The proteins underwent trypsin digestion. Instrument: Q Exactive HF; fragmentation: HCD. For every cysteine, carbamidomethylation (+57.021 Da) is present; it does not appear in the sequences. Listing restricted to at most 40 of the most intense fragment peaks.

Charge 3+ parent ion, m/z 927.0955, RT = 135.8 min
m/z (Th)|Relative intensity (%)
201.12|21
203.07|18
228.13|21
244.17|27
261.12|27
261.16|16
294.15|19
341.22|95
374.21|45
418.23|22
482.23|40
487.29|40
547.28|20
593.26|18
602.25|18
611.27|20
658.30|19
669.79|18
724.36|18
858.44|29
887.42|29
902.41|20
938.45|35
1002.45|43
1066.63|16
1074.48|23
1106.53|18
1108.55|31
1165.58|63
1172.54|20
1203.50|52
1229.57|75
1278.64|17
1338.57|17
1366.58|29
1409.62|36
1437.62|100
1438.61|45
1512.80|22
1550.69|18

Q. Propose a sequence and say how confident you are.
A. SDEDTVVRGDEYAIGGIDYLESTM[Oxidation]K (prob. 99%)

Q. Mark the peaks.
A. TV internal 201.12 | b2 203.07 | IGG internal 228.13 | y2 294.15 | IGGI internal 341.22 | y4-CH4SO 418.23 | y4 482.23 | y5-H2O 593.26 | b11(2+) 602.25 | y5 611.27 | y6 724.36 | y7 887.42 | b8 902.41 | y8-CH4SO 938.45 | y8 1002.45 | b10 1074.48 | y10-CH4SO 1108.55 | y11-CH4SO 1165.58 | y10 1172.54 | b11 1203.50 | y11 1229.57 | b12 1366.58 | a13 1409.62 | b13 1437.62 | b14 1550.69

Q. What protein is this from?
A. DUF5683 domain-containing protein (CELE_R144.11, Q95QB7, Caenorhabditis elegans), residues 223 to 247.

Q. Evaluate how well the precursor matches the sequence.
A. Error +3.8 ppm vs. calculated m/z 927.0920.